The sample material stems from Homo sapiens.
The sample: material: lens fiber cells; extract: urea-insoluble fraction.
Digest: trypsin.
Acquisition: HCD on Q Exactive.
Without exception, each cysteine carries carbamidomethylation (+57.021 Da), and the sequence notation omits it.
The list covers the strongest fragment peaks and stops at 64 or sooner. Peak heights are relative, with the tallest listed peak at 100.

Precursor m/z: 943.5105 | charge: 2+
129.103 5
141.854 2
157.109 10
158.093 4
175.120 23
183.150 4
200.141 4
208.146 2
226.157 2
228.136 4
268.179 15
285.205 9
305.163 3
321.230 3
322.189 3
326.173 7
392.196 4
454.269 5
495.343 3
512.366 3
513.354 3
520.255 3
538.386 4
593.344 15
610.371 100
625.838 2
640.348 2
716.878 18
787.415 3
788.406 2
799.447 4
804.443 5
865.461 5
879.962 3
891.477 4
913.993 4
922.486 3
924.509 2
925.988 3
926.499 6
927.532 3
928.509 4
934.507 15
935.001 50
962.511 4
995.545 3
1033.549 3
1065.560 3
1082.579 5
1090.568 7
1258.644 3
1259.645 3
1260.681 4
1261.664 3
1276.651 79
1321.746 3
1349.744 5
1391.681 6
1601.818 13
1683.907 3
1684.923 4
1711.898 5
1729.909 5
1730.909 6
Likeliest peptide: RKPIDWGAASPAVQSFR, confident, 99%
Modified residues: none
Chemical formula: C85H132N26O23
Monoisotopic mass: 1884.9959 Da
Protein: Gamma-crystallin S (CRYGS, P22914)
Location: 158-174
Precursor neutral mass: 1885.006 Da
Order not fixed by the main ion series: P3-I4, P11-A12, Q14-S15
Fragment annotation:
  157.109 y1-H2O
  158.093 y1-NH3
  175.120 y1
  200.141 internal VQ-CO
  226.157 internal KP
  228.136 internal VQ
  268.179 b2-NH3
  285.205 b2
  305.163 y2-NH3
  322.189 y2
  326.173 internal PID
  392.196 y3-NH3
  454.269 internal KPID
  495.343 b4
  520.255 y4-NH3
  593.344 b5-NH3
  610.371 b5
  625.838 b12++
  787.415 y7-NH3
  804.443 y7
  865.461 y16++
  891.477 y8
  924.509 b8
  934.507 precursor-H2O++
  935.001 precursor-NH3++
  962.511 y9
  995.545 b9
  1033.549 y10
  1065.560 b10-NH3
  1082.579 b10
  1090.568 y11
  1258.644 y12-H2O
  1259.645 y12-H2O iso1
  1276.651 y12
  1321.746 a13
  1349.744 b13
  1391.681 y13
  1601.818 y15
  1683.907 a16
  1684.923 a16 iso1
  1711.898 b16
  1729.909 y16
  1730.909 y16 iso1